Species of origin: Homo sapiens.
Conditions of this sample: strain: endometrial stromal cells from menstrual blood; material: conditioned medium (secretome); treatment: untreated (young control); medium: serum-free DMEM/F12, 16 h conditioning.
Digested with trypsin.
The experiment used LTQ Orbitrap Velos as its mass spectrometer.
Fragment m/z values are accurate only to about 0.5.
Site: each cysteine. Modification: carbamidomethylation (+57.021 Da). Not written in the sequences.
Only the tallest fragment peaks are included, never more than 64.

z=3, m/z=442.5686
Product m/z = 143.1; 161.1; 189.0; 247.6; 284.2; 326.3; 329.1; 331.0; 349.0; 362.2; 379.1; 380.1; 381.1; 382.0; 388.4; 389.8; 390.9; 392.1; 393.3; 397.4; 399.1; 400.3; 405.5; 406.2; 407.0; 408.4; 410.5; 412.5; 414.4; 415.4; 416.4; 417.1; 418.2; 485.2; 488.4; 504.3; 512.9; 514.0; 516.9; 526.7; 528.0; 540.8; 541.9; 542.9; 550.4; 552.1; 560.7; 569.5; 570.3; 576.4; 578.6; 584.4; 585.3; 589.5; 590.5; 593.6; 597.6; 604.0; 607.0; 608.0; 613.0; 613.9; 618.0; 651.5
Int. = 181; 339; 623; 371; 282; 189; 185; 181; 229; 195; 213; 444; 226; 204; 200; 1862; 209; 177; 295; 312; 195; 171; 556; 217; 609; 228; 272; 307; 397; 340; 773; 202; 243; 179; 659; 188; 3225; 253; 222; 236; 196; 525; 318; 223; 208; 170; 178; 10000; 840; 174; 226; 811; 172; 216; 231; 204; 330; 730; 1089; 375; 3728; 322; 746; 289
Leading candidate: TSLMNQYVNKK
Assignment confidence: 0.85
Not ruled out: TPTLRTSMYQK [0.10]
Another sequence also explains some of the peaks.
Modifications: none
Monoisotopic mass: 1324.6809 Da
Mass error: +2.3 ppm
Backbone bonds with an ion: 5 of 10
Neutral mass: 1324.684 Da
Order taken from the database: M4-Q6, V8-K11
Fragment ions (first sequence):
- a2, 161.1
- b2, 189.0
- y4, 488.4
- y8²⁺, 512.9
- y9²⁺, 569.5
- y10²⁺, 613.0
- y5, 651.5